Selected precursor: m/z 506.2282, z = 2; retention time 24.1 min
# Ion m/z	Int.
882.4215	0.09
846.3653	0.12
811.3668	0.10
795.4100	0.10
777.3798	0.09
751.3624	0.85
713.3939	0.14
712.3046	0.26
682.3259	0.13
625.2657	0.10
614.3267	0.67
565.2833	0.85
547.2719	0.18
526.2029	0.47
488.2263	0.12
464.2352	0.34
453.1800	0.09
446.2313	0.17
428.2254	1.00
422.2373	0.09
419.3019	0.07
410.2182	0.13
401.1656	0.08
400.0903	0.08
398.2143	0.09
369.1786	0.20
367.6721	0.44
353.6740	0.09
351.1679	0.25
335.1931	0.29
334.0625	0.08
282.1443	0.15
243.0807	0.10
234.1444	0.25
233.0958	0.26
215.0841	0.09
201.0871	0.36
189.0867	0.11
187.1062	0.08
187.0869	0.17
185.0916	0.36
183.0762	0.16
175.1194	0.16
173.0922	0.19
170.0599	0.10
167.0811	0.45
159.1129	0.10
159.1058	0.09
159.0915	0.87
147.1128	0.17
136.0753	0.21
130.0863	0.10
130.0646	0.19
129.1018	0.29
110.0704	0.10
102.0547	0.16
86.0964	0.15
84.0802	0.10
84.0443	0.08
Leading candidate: EMWTETSK
Reliability: confident
Modifications: none
Calculated mass: 1010.4379 Da
Matched intensity: 40%
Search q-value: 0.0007
Protein match: Small nuclear ribonucleoprotein Sm D2 (TGME49_270830, S8F4P0)
Residues: 114-121
Residues whose order the peaks leave open: E1-M2
Interpreted peaks:
84.04 E-H2O immonium
84.08 K-NH3 immonium
102.05 a1
129.10 y1-H2O
130.09 y1-NH3
147.11 y1
159.09 W immonium
233.10 a2
234.14 y2
243.08 b2-H2O
335.19 y3
367.67 y6-NH3²⁺
464.24 y4
547.27 y5-H2O
565.28 y5
751.36 y6

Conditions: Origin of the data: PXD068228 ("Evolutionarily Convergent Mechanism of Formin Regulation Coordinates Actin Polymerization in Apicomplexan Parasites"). The sample derives from Toxoplasma gondii ME49. The sample: strain: ME49; extract: in-gel tryptic digest. The digesting enzyme was trypsin. Note that the instrument was Orbitrap Eclipse.